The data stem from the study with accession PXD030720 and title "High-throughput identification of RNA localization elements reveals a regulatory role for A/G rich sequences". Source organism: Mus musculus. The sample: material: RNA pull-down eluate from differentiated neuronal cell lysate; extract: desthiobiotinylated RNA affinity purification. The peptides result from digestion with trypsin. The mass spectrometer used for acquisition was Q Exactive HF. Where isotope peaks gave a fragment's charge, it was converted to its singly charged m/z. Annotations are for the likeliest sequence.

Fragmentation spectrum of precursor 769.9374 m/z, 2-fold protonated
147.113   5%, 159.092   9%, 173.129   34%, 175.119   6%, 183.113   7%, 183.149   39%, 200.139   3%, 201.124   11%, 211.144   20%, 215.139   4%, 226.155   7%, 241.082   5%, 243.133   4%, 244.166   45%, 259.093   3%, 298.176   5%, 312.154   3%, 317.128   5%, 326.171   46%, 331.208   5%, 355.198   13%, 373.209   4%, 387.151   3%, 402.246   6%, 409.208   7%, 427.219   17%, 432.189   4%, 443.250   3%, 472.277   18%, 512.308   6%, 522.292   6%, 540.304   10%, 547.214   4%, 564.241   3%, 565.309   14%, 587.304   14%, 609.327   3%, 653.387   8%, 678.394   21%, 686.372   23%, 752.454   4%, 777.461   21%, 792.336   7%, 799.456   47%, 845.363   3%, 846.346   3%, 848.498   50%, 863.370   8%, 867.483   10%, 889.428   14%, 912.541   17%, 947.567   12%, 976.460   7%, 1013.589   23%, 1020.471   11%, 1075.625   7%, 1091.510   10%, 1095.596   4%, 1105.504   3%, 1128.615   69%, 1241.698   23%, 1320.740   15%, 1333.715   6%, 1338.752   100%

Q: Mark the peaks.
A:
| m/z | ion |
|---|---|
| 147.113 | y1+ |
| 244.166 | y2+ |
| 373.209 | y3+ |
| 472.277 | y4+ |
| 587.304 | y5+ |
| 686.372 | y6+ |
| 799.456 | y7+ |
| 912.541 | y8+ |
| 1013.589 | y9+ |
| 1128.615 | y10+ |
| 1241.698 | y11+ |
| 1338.752 | y12+ |
| 201.124 | b2+ |
| 298.176 | b3+ |
| 226.155 | y2-H2O+ |
| 355.198 | y3-H2O+ |
| 1320.740 | y12-H2O+ |
| 183.113 | b2-H2O+ |
| 609.327 | b6-H2O+ |
| 173.129 | a2+ |
| 183.149 | internal LP-CO |
| 211.144 | internal LP |
| 215.139 | internal TL |
| 326.171 | internal PLD |
| 427.219 | internal PLDT |
| 443.250 | internal LDTL |
| 540.304 | internal PLDTL |
| 653.387 | internal PLDTLL |

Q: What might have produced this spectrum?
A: SLPLDTLLVDVEPK
Confidence: 0.99
Lower-ranked matches: none in contention

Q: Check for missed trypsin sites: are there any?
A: No.

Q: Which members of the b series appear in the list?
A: b2 and b3.

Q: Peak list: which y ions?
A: y1, y2, y3, y4, y5, y6, y7, y8, y9, y10, y11 and y12.

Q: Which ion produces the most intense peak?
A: m/z 1338.752 is assigned as y12+, that is, the last 12 residues (PLDTLLVDVEPK), charge 1+.